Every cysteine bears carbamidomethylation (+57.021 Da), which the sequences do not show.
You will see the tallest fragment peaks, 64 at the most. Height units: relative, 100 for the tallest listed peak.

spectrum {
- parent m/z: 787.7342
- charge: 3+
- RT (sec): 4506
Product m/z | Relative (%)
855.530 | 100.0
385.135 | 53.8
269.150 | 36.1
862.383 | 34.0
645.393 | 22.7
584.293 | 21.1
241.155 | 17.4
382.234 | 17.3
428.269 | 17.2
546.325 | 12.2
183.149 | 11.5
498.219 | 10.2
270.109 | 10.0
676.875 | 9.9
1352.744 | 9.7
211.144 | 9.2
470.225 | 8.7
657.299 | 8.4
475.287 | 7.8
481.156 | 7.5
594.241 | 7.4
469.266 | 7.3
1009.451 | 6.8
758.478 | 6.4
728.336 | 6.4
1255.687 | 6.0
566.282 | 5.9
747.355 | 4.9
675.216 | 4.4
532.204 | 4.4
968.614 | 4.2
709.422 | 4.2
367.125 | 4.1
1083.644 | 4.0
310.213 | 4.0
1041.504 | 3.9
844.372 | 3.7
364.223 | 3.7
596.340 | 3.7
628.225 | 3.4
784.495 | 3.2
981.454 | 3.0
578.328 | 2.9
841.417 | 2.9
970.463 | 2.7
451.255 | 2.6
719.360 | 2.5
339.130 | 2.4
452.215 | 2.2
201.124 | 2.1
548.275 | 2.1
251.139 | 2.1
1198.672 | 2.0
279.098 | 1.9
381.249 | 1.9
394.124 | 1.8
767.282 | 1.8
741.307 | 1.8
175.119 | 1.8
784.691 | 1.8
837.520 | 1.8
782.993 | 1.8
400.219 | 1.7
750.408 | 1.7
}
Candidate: [Delta:H(2)C(2)]-ELLSDYDFPGDDIPIVAGSALK
Match confidence: high
Modified residues: an acetaldehyde adduct on the N-terminus
Precursor error: +0.9 ppm
Share of listed intensity explained: 85%
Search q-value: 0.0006
From protein: Elongation factor Tu (tuf, P74227)
Ion assignments:
ion	m/z
int(IP-28)	183.149
y4-17^2	201.124
int(IP)	211.144
a2	241.155
b2-18	251.139
b2	269.150
int(PGD)	270.109
int(DY)	279.098
int(PIV)	310.213
b3-18	364.223
int(PIVA)	381.249
b3	382.234
int(PGDD)	385.135
int(DYD)	394.124
y9^2	428.269
b4-18	451.255
b4	469.266
y5	475.287
int(SDYD)	481.156
int(PGDDI)	498.219
y6	546.325
b5-18	566.282
b5	584.293
y7	645.393
y14^2	676.875
a6	719.360
b6	747.355
y15^2	750.408
y8	758.478
y9-18	837.520
b7-18	844.372
y9	855.530
b7	862.383
y10	968.614
a8	981.454
b8	1009.451
y11	1083.644
y12	1198.672
y13	1255.687
y14	1352.744

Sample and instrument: The biological material was derived from Synechocystis sp. PCC 6803 substr. GT-I. Protease used: trypsin. Tandem mass spectra were obtained on Q Exactive HF by means of HCD fragmentation.